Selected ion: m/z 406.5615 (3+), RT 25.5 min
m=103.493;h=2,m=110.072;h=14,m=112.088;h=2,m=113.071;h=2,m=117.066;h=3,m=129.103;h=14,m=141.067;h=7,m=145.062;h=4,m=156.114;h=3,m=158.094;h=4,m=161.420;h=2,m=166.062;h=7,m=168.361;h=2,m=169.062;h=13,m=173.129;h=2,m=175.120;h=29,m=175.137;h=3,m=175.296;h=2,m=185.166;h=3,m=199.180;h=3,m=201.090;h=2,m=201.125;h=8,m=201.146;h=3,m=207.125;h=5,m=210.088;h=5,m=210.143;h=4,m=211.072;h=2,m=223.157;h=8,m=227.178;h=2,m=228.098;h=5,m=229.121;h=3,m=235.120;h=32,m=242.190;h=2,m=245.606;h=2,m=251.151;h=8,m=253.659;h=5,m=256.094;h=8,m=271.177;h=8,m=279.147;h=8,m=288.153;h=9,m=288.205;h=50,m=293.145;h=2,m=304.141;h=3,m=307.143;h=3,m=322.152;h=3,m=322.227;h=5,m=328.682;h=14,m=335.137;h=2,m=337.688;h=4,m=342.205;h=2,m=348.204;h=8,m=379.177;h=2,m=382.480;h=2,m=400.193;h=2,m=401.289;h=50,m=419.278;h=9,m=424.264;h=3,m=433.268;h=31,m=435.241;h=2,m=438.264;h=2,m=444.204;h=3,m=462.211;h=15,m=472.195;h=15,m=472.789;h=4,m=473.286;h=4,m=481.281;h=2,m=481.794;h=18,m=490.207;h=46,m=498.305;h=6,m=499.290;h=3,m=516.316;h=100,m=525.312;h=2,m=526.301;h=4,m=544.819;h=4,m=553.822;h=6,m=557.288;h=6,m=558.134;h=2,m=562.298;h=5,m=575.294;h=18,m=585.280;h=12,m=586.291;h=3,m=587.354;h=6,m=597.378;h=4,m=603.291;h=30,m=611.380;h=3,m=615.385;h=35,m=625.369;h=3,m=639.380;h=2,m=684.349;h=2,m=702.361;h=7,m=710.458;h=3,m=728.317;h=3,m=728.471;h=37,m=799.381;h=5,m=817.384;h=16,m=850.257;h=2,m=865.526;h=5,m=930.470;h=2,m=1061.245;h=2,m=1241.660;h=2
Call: [Glu->pyro-Glu]-EGSPHIVDLIR
Assignment confidence: 90%
Also possible: none close
Modifications: cyclisation to pyroglutamate on the N-terminus; Formula: C54H88N16O16; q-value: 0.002; Source protein: Carbamoyl phosphate synthase large chain (carB, A0A1M6BTE4); Residues: 990-1000; Residues whose order the peaks leave open: none
Identified fragments: [(110.07, "H immonium"), (112.09, "R-NH3 immonium"), (117.07, "internal GS-CO"), (141.07, "a2"), (145.06, "internal GS"), (158.09, "y1-NH3"), (169.06, "b2"), (175.12, "y1"), (199.18, "internal LI-CO"), (201.13, "internal DL-CO"), (201.15, "y3²⁺"), (207.13, "internal PH-CO"), (223.16, "internal HI-CO"), (227.18, "internal LI"), (228.10, "a3"), (229.12, "internal DL"), (235.12, "internal PH"), (245.61, "b5²⁺"), (251.15, "internal HI"), (256.09, "b3"), (271.18, "y2-NH3"), (288.21, "y2"), (293.15, "b6-H2O²⁺"), (304.14, "internal SPH-H2O"), (322.15, "internal SPH"), (335.14, "b4-H2O"), (342.21, "internal DLI"), (348.20, "internal PHI"), (379.18, "internal GSPH"), (400.19, "b8-H2O²⁺"), (401.29, "y3"), (424.26, "y7-H2O²⁺"), (433.27, "y7²⁺"), (462.21, "a5"), (472.20, "b5-H2O"), (472.79, "y8-H2O²⁺"), (473.29, "y8-NH3²⁺"), (481.79, "y8²⁺"), (490.21, "b5"), (498.31, "y4-H2O"), (499.29, "y4-NH3"), (516.32, "y4"), (525.31, "y9²⁺"), (544.82, "y10-H2O²⁺"), (553.82, "y10²⁺"), (562.30, "internal PHIVD"), (575.29, "a6"), (585.28, "b6-H2O"), (597.38, "y5-H2O"), (603.29, "b6"), (615.39, "y5"), (684.35, "b7-H2O"), (702.36, "b7"), (710.46, "y6-H2O"), (728.47, "y6"), (799.38, "b8-H2O"), (817.38, "b8"), (865.53, "y7"), (930.47, "b9")]

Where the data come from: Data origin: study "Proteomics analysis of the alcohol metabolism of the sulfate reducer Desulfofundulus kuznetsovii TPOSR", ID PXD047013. Biological source: Desulfofundulus sp. TPOSR. Experimental condition: strain: TPOSR (DSM 110707); genome: GCF_011393055.1; material: cells; treatment: lactate (20 mM) as electron donor; time: mid-exponential phase. Protein cleavage by trypsin. Measured on Orbitrap Exploris 480 (HCD).